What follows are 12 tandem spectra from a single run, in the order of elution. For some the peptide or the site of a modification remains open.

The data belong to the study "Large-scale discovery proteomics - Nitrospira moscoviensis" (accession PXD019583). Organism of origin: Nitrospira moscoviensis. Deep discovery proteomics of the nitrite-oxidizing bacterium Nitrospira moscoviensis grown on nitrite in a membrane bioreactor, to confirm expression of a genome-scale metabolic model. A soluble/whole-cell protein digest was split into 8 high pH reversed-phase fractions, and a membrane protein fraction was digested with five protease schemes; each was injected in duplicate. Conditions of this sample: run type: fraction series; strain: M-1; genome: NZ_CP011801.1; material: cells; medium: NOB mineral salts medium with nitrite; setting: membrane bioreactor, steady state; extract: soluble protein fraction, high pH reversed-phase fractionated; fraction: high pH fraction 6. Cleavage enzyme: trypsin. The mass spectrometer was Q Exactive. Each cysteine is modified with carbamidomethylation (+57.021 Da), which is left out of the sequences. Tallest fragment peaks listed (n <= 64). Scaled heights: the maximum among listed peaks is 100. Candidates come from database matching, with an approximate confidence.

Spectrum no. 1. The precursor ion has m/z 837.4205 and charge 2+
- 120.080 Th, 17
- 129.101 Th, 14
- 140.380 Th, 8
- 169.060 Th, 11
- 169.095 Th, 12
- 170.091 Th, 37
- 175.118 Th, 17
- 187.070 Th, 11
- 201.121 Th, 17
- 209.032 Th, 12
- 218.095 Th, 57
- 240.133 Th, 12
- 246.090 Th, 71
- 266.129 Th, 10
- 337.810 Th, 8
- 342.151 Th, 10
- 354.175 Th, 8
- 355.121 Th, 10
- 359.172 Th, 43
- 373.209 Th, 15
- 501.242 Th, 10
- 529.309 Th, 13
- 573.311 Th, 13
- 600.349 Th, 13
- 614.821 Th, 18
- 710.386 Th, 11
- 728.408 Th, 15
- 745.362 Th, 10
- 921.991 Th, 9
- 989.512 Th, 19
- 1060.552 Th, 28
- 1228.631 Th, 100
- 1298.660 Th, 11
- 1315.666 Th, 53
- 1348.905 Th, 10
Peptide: NMLSPAANFQARPT(fo)K [0.80]; else NMLSPAANFQARPTK(fo) [0.05]
Interpreted peaks (best match):
| m/z | ion |
|---|---|
| 120.080 | immonium F |
| 129.101 | y1-H2O |
| 169.095 | int. PA |
| 201.121 | int. LS |
| 218.095 | a2 |
| 240.133 | int. PAA |
| 246.090 | b2 |
| 342.151 | b3-NH3 |
| 354.175 | int. PAAN |
| 359.172 | b3 |
| 373.209 | y3 |
| 501.242 | int. PAANF |
| 529.309 | y4 |
| 600.349 | y5 |
| 614.821 | y11++ |
| 710.386 | y6-H2O |
| 728.408 | y6 |
| 989.512 | y8 |
| 1060.552 | y9 |
| 1228.631 | y11 |
| 1298.660 | y12-NH3 |
| 1315.666 | y12 |

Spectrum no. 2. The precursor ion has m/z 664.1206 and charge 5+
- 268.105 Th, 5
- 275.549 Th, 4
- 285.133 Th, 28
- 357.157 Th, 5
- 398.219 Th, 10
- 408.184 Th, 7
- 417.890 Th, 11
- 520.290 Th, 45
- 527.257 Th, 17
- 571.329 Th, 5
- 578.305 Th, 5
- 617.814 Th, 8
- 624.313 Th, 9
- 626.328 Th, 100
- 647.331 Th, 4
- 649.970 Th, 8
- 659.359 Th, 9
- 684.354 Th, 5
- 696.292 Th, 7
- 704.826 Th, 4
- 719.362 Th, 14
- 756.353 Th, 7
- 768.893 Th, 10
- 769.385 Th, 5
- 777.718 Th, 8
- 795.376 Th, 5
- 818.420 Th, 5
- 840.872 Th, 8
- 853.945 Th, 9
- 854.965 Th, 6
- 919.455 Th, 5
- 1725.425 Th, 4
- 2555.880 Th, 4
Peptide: FHLEPMETPVCHMAVVADPDGNSVTIHRR via the M+1 peak [0.90]
Interpreted peaks:
| m/z | ion |
|---|---|
| 285.133 | b2 |
| 357.157 | int. PVC |
| 398.219 | b3 |
| 417.890 | y11+++ |
| 520.290 | y9++ |
| 527.257 | b4 |
| 617.814 | y11-NH3++ |
| 624.313 | b5 |
| 626.328 | y11++ |
| 696.292 | int. PVCHMA |
| 719.362 | y13++ |
| 768.893 | y14++ |
| 777.718 | y21+++ |
| 818.420 | y15++ |
| 840.872 | b14++ |
| 853.945 | y16++ |
| 919.455 | y17++ |

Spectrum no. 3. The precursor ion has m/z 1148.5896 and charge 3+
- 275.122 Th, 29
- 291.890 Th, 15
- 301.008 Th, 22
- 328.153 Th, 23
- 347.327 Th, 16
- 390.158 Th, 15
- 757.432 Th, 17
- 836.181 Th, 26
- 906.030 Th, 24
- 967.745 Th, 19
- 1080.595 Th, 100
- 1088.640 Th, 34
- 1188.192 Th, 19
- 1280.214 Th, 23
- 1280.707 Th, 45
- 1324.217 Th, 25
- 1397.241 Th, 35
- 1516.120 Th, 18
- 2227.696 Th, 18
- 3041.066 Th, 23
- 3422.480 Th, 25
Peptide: AGETYQFSGQTIPHDALIGRPDGTLVTLSGGKR via the M+1 peak [0.55]
Interpreted peaks:
| m/z | ion |
|---|---|
| 757.432 | y15++ |
| 906.030 | y18++ |
| 1080.595 | y21++ |
| 1088.640 | y11 |
| 1280.214 | y25++ |
| 1280.707 | y25++ isotope |
| 1397.241 | y27++ |

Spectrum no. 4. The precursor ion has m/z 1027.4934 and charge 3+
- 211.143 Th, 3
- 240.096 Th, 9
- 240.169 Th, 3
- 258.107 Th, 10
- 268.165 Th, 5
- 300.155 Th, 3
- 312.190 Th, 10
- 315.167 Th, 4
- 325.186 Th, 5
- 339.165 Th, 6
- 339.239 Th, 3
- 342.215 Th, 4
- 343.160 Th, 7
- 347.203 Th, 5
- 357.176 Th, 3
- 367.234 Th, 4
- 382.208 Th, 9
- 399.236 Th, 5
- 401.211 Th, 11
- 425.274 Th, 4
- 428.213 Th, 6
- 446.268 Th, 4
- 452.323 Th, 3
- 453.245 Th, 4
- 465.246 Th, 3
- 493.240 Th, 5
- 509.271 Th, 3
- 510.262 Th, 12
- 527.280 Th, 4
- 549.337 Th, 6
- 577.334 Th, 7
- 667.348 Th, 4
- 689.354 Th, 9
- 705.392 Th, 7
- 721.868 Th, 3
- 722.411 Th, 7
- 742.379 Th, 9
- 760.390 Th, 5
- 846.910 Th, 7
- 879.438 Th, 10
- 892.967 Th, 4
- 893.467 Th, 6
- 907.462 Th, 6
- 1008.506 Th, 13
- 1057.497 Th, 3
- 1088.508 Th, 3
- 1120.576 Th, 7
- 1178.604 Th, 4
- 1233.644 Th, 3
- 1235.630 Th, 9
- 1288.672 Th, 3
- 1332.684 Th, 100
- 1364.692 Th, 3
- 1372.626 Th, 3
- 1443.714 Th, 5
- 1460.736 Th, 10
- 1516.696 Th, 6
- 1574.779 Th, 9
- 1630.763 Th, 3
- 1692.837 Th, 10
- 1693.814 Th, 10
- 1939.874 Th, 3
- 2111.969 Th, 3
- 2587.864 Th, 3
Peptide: AVEQVGADVVATSCPACMIQLHNNLPER via the M+1 peak [0.90]
Interpreted peaks:
| m/z | ion |
|---|---|
| 300.155 | b3 |
| 401.211 | y3 |
| 428.213 | b4 |
| 509.271 | b5-H2O |
| 510.262 | b5-NH3 |
| 527.280 | b5 |
| 742.379 | y6 |
| 846.910 | y14++ |
| 879.438 | y7 |
| 1120.576 | y9 |
| 1233.644 | y10 |
| 1364.692 | y11 |
| 1692.837 | y14 |
| 1939.874 | y16 |
| 2111.969 | y18 |

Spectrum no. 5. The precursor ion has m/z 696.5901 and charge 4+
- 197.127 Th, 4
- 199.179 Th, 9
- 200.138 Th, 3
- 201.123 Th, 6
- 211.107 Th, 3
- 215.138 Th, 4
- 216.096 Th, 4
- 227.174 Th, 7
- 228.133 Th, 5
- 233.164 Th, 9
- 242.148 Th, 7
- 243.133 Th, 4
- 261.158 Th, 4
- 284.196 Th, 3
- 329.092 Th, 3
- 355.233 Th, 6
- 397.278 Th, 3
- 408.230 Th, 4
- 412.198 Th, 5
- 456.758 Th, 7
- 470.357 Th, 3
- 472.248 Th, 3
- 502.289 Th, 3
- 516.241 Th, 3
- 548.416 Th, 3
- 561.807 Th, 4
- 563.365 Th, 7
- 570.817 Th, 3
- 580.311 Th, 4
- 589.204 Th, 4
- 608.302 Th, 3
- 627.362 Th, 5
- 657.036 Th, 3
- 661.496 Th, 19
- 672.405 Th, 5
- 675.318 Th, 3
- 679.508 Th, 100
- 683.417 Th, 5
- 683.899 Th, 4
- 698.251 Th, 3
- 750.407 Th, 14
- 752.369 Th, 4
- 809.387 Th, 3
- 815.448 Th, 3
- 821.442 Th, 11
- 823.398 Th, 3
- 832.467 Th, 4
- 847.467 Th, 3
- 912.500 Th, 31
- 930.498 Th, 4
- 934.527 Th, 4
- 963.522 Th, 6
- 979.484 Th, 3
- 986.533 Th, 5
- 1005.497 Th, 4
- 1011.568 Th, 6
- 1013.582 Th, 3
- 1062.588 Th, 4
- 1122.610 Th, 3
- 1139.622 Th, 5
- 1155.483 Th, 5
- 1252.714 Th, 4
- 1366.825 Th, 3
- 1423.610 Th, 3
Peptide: GAQGCDPCTGDGAGILLQVPHDFLKR via the M+1 peak [0.90]
Interpreted peaks:
| m/z | ion |
|---|---|
| 200.138 | y3-NH3++ |
| 242.148 | int. AGI |
| 284.196 | int. GIL |
| 355.233 | int. LLQ |
| 397.278 | int. GILL |
| 408.230 | y6++ |
| 456.758 | y7++ |
| 561.807 | y9-NH3++ |
| 563.365 | y4 |
| 589.204 | b6 |
| 683.417 | y11++ |
| 815.448 | y6 |
| 912.500 | y7 |
| 1011.568 | y8 |
| 1122.610 | y9-NH3 |
| 1139.622 | y9 |
| 1252.714 | y10 |

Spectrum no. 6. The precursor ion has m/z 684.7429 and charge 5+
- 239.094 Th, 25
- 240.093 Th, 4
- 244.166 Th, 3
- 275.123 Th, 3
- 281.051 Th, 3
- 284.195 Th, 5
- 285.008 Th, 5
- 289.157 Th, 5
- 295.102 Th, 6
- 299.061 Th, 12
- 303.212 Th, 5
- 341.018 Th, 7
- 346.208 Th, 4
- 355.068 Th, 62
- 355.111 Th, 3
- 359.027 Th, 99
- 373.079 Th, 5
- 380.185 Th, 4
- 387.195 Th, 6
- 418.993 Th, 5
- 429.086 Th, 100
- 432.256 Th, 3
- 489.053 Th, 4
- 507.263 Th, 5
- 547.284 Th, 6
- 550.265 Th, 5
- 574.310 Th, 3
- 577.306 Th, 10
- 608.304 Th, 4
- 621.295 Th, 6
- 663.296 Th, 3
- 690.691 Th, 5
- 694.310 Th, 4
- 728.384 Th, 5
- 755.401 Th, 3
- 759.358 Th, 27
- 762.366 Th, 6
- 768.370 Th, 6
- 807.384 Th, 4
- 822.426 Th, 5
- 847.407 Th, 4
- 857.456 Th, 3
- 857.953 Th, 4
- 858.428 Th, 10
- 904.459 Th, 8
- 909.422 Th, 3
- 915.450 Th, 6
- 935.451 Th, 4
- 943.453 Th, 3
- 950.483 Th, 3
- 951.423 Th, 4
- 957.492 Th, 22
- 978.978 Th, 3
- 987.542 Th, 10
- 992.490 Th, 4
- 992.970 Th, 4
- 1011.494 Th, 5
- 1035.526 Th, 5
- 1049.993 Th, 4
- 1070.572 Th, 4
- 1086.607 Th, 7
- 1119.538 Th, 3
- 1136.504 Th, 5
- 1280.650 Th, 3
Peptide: IDAPHLCWAVENLADGHVVNHIVVPDDEKR via the M+1 peak [0.85]
Interpreted peaks:
| m/z | ion |
|---|---|
| 303.212 | y2 |
| 380.185 | y6++ |
| 432.256 | y3 |
| 547.284 | y4 |
| 759.358 | y6 |
| 807.384 | b7 |
| 857.456 | y15++ |
| 857.953 | y15++ isotope |
| 858.428 | y7 |
| 950.483 | y17++ |
| 957.492 | y8 |
| 1070.572 | y9 |

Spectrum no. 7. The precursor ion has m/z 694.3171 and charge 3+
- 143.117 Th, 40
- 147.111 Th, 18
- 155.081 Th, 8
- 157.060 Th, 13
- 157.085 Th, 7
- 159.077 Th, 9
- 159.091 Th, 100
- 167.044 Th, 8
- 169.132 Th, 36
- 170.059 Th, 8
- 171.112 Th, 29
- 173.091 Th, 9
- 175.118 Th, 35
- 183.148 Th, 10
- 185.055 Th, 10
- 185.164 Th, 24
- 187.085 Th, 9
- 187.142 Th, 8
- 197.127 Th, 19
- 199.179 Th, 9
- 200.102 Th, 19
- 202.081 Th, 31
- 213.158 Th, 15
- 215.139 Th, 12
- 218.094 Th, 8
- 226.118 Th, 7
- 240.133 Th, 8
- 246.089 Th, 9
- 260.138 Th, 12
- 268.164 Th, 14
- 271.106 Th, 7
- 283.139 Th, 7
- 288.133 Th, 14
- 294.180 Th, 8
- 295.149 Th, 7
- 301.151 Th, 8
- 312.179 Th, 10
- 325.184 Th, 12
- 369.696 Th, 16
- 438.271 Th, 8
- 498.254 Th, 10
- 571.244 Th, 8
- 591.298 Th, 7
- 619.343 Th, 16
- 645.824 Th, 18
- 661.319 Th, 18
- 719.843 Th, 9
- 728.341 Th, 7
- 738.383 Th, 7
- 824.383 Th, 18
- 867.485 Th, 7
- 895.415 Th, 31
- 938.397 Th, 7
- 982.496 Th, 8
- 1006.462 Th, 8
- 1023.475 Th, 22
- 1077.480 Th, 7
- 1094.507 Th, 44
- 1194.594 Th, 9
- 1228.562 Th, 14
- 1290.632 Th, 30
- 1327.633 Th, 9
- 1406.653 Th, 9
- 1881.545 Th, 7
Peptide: SNWTWDPVAQAYYWHR via the M+1 peak [0.99]
Interpreted peaks:
| m/z | ion |
|---|---|
| 143.117 | int. VA-CO |
| 159.091 | immonium W |
| 169.132 | int. PV-CO |
| 171.112 | int. VA |
| 175.118 | y1 |
| 185.055 | b2-NH3 |
| 197.127 | int. PV |
| 200.102 | int. AQ |
| 202.081 | b2 |
| 260.138 | int. WT-CO |
| 268.164 | int. PVA |
| 288.133 | int. WT |
| 295.149 | y2-NH3 |
| 312.179 | y2 |
| 498.254 | y3 |
| 645.824 | y10++ |
| 661.319 | y4 |
| 824.383 | y5 |
| 895.415 | y6 |
| 1006.462 | y7-NH3 |
| 1023.475 | y7 |
| 1077.480 | y8-NH3 |
| 1094.507 | y8 |
| 1290.632 | y10 |

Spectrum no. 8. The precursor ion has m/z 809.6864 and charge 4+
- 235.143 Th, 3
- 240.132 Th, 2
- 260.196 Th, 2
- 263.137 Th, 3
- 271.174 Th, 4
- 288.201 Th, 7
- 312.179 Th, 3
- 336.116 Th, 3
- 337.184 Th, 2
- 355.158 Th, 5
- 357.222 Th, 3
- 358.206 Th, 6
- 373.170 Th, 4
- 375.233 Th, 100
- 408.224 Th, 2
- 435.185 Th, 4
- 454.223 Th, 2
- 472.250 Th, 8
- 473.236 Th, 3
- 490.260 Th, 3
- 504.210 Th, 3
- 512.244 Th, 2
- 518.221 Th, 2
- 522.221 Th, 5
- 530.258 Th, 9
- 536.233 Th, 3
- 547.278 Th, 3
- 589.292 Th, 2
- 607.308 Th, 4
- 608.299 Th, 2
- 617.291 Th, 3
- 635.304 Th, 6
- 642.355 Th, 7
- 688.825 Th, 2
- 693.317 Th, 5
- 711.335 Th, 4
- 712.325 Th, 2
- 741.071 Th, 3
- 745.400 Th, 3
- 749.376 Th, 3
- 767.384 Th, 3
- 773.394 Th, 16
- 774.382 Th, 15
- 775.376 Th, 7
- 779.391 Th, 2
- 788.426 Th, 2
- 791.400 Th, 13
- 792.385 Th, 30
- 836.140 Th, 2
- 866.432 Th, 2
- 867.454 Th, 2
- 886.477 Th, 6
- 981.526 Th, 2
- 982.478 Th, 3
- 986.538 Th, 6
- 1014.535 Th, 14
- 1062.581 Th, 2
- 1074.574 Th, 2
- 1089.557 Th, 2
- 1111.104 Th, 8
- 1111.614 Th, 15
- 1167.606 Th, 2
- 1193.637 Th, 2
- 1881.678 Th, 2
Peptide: RTVDIGMLQPPAAASTDGTLKPGDLAEGIVLK via the M+1 peak [0.90]
Interpreted peaks:
| m/z | ion |
|---|---|
| 240.132 | int. PAA |
| 260.196 | y2 |
| 337.184 | int. PPAA |
| 357.222 | b3 |
| 408.224 | int. PPAAA |
| 472.250 | b4 |
| 642.355 | b6 |
| 741.071 | b22+++ |
| 745.400 | a7 |
| 773.394 | b7 |
| 886.477 | b8 |
| 986.538 | a9 |
| 1014.535 | b9 |

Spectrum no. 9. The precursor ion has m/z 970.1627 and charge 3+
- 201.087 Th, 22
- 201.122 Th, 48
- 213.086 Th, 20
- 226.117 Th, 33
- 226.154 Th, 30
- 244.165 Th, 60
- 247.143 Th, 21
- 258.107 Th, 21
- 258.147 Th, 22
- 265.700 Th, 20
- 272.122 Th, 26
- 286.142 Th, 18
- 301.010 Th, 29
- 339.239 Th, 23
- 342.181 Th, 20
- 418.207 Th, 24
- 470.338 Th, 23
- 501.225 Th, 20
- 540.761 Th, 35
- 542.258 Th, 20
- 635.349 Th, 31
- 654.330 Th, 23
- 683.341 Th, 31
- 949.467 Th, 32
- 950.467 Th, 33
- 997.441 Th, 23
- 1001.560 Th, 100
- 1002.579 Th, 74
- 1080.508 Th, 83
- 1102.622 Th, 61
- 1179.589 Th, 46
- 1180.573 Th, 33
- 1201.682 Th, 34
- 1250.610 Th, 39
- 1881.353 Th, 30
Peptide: LIQHGDADVMVAGGAEAAVTPLGVAGFAAAK via the M+1 peak [0.70]
Interpreted peaks:
| m/z | ion |
|---|---|
| 201.087 | int. AE |
| 201.122 | y2-NH3 |
| 258.107 | int. GAE |
| 272.122 | int. AEA |
| 540.761 | b10++ |
| 635.349 | y7 |
| 654.330 | b13++ |
| 949.467 | b9 |
| 950.467 | b9 isotope |
| 1001.560 | y11 |
| 1080.508 | b10 |
| 1102.622 | y12 |
| 1179.589 | b11 |
| 1201.682 | y13 |
| 1250.610 | b12 |

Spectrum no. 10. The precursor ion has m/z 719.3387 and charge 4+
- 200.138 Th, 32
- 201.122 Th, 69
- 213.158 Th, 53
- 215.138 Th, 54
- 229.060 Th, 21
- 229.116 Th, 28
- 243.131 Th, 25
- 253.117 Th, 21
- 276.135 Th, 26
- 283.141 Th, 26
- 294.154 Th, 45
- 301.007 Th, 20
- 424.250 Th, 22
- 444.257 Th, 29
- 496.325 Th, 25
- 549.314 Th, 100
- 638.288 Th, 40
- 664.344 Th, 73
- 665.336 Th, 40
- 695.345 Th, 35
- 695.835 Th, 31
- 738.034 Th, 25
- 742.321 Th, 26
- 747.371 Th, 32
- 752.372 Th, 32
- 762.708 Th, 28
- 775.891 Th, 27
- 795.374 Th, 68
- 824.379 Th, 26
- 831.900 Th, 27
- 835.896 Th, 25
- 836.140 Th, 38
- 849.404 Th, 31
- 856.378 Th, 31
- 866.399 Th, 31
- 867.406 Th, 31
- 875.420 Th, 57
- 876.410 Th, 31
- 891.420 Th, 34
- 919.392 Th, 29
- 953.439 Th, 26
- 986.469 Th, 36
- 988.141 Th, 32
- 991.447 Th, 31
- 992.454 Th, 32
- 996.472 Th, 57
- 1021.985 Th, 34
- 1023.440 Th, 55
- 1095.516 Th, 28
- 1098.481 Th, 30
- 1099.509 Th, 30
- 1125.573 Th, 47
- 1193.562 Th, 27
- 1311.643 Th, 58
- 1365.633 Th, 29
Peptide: VLGEDIVAERDNPPWDNSAMDGFAVR via the M+1 peak [0.45]; else VLGEDIVAERDNPPWDN(deam)SAMDGFAVR [0.10]
Interpreted peaks (best match):
| m/z | ion |
|---|---|
| 213.158 | b2 |
| 549.314 | y5 |
| 664.344 | y6 |
| 695.835 | b13-H2O++ |
| 795.374 | y7 |
| 866.399 | y8 |
| 867.406 | y8 isotope |
| 953.439 | y9 |
| 1311.643 | b12 |

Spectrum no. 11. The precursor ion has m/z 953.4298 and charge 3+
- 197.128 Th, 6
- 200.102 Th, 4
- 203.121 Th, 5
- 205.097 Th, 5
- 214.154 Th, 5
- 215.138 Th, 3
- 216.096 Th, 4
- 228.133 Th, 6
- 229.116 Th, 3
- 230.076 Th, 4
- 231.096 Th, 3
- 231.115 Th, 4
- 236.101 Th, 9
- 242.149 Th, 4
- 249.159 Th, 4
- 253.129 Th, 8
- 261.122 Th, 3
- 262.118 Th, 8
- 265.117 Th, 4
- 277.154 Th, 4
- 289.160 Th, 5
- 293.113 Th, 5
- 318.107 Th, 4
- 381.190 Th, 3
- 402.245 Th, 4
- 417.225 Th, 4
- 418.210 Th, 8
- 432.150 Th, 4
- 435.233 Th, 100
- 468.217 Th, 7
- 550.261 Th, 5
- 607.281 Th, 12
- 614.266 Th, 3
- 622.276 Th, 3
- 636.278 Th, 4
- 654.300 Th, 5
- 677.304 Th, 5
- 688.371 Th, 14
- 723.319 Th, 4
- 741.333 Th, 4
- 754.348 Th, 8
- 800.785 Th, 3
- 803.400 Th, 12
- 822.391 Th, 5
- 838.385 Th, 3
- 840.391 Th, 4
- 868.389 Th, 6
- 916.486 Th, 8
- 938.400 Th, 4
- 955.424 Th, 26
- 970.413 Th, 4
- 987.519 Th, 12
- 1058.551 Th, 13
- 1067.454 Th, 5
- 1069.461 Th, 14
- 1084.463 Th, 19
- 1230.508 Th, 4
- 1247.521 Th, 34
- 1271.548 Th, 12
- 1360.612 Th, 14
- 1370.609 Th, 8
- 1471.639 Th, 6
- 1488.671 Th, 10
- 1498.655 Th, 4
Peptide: VHSQW(diox)SVNDWVQIYESNFGDPYR [0.75]; else VHSQWSVNDW(diox)VQIYESNFGDPYR [0.05]
Interpreted peaks (best match):
| m/z | ion |
|---|---|
| 205.097 | int. FG |
| 214.154 | int. QI-CO |
| 216.096 | int. SQ |
| 228.133 | int. VQ |
| 230.076 | int. ND |
| 242.149 | int. QI |
| 249.159 | int. IY-CO |
| 261.122 | int. PY |
| 262.118 | int. NF |
| 265.117 | int. YE-CO |
| 277.154 | int. IY |
| 293.113 | int. YE |
| 417.225 | y3-H2O |
| 418.210 | y3-NH3 |
| 435.233 | y3 |
| 550.261 | y4 |
| 607.281 | y5 |
| 636.278 | b10++ |
| 754.348 | y6 |
| 838.385 | b7-H2O |
| 868.389 | y7 |
| 938.400 | y8-NH3 |
| 955.424 | y8 |
| 1067.454 | b9-H2O |
| 1084.463 | y9 |
| 1230.508 | y10-NH3 |
| 1247.521 | y10 |
| 1271.548 | b10 |
| 1360.612 | y11 |
| 1370.609 | b11 |
| 1471.639 | y12-NH3 |
| 1488.671 | y12 |
| 1498.655 | b12 |

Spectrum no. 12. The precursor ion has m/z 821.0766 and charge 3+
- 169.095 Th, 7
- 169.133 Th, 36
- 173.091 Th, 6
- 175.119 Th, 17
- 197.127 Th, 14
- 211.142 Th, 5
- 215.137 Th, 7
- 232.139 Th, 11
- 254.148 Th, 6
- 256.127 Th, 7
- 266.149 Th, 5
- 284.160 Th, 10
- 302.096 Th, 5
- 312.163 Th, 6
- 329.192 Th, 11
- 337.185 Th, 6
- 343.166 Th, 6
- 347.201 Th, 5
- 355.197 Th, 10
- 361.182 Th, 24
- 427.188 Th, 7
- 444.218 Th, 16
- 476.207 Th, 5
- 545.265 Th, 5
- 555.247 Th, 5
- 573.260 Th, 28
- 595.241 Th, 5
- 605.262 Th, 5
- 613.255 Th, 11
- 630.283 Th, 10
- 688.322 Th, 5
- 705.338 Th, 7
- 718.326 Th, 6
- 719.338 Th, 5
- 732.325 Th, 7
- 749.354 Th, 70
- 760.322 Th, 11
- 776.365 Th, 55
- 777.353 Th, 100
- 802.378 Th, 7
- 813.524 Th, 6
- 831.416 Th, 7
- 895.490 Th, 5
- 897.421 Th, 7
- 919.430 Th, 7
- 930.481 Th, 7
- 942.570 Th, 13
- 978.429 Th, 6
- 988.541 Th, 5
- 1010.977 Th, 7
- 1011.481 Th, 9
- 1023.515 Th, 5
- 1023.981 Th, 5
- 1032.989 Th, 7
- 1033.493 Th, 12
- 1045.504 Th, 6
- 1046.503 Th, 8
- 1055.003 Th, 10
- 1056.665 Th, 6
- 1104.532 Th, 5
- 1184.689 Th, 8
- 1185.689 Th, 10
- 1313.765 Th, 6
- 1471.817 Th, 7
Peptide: GVPVSALPVVTTWADVIELDEGR with a calcium ion in place of two protons (+37.947 Da) (unlocalised) [0.90]
Interpreted peaks:
| m/z | ion |
|---|---|
| 175.119 | y1 |
| 232.139 | y2 |
| 254.148 | b3 |
| 343.166 | y3-H2O |
| 361.182 | y3 |
| 476.207 | y4 |
| 718.326 | y6 |
| 831.416 | y7 |
| 919.430 | y16++ |
| 930.481 | y8 |
| 1011.481 | y18++ |
| 1046.503 | y19-NH3++ |
| 1055.003 | y19++ |
| 1104.532 | y20++ |